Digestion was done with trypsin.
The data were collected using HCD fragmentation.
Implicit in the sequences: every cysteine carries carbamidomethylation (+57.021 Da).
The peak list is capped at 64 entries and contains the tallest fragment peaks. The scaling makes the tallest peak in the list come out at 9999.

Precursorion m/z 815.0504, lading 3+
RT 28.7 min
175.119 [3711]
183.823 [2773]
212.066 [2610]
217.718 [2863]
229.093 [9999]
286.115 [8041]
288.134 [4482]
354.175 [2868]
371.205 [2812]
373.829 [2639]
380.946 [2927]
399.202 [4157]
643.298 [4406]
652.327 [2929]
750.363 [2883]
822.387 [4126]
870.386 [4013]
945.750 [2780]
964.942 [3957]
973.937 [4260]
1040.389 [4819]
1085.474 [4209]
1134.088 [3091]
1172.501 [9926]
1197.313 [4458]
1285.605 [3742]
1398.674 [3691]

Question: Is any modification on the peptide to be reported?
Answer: No, nothing to report.

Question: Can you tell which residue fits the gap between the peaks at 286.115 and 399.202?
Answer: The difference is 113.087, which corresponds to leucine or isoleucine (L/I), residue mass 113.084.

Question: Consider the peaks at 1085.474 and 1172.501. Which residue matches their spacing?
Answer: Measured gap 87.027 versus residue mass 87.032: a match to serine (S).

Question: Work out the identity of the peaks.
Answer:
m/z 175.119: y1 +R
m/z 870.386: y7
m/z 1085.474: y9 +TN
m/z 1172.501: y10 +S
m/z 1285.605: y11 +I
m/z 643.298: y11²⁺
m/z 1398.674: y12 +I
m/z 750.363: y13²⁺ +T
m/z 822.387: y15²⁺ +SG
m/z 229.093: b2 +NN
m/z 286.115: b3 +G
m/z 399.202: b4 +L
m/z 964.942: y18-NH3²⁺
m/z 212.066: b2-NH3
m/z 371.205: a4

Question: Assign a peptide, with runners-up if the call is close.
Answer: NNGLVGNMSGTIISTNHSNNNER
Certainty: 0.99